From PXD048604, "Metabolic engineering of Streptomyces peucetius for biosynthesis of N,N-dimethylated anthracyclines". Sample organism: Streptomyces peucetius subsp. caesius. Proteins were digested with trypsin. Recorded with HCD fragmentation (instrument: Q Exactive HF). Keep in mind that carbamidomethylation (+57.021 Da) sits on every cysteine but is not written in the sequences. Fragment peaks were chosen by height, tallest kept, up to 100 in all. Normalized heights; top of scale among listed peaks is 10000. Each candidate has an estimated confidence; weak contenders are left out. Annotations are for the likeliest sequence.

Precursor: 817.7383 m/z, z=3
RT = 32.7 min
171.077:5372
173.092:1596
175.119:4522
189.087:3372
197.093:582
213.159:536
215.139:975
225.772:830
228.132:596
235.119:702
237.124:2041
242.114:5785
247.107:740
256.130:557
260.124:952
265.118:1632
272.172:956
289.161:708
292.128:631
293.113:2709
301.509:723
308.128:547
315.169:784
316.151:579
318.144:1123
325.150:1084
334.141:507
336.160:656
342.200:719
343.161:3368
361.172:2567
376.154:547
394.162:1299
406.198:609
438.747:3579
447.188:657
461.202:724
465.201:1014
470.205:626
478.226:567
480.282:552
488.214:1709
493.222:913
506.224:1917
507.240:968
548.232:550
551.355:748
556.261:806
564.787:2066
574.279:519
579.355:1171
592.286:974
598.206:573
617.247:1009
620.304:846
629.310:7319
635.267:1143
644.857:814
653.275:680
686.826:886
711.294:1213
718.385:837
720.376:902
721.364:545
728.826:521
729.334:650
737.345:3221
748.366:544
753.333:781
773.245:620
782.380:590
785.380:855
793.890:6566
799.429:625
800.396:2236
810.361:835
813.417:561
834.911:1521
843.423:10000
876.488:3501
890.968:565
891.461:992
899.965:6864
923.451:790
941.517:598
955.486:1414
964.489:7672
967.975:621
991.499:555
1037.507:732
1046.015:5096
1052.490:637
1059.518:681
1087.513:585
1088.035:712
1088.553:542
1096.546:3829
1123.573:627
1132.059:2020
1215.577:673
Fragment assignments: 175.119 = y1 +R, 493.222 = y4 +CSA, 592.286 = y5 +V, 876.488 = y7 +KR, 438.747 = y7++, 991.499 = y8 +D, 564.787 = y9++ +H, 629.310 = y10++ +E, 686.826 = y11++ +D, 737.345 = y12++ +T, 793.890 = y13++ +I, 843.423 = y14++ +V, 899.965 = y15++ +I, 964.489 = y16++ +E, 1046.015 = y17++ +Y, 1096.546 = y18++ +T, 1132.059 = y19++ +A, 189.087 = b2 +ST, 260.124 = b3 +A, 361.172 = b4 +T, 653.275 = b6 +YE, 574.279 = y5-H2O, 620.304 = y10-H2O++, 728.826 = y12-NH3++, 785.380 = y13-NH3++, 834.911 = y14-NH3++, 890.968 = y15-H2O++, 891.461 = y15-NH3++, 955.486 = y16-H2O++, 1037.507 = y17-NH3++, 1088.035 = y18-NH3++, 171.077 = b2-H2O, 242.114 = b3-H2O, 343.161 = b4-H2O, 506.224 = b5-H2O, 635.267 = b6-H2O, 173.092 = internal TA, 213.159 = internal IV, 215.139 = internal IT, 237.124 = internal TY-CO, 247.107 = internal TY-H2O, 265.118 = internal TY, 293.113 = internal YE, 342.200 = internal EIV, 394.162 = internal TYE, 406.198 = internal YEI, 465.201 = internal ATYE, 729.334 = y12-NH3++ isotope
Candidates, best first:
1) STATYEIVITDEHDKRVCSAR: 0.99
Mods: only the fixed ones | Monoisotopic mass: 2450.1860 Da | Precursor error: +2.9 ppm | Explained intensity: 75% | Bond coverage: 16 of 20 | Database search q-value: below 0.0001 | Protein match: Hotdog fold thioesterase (OGH68_08650, A0ABY6I733) | Observed mass: 2450.193 Da | Order taken from the database: S1-T2, K15-R16, C18-A20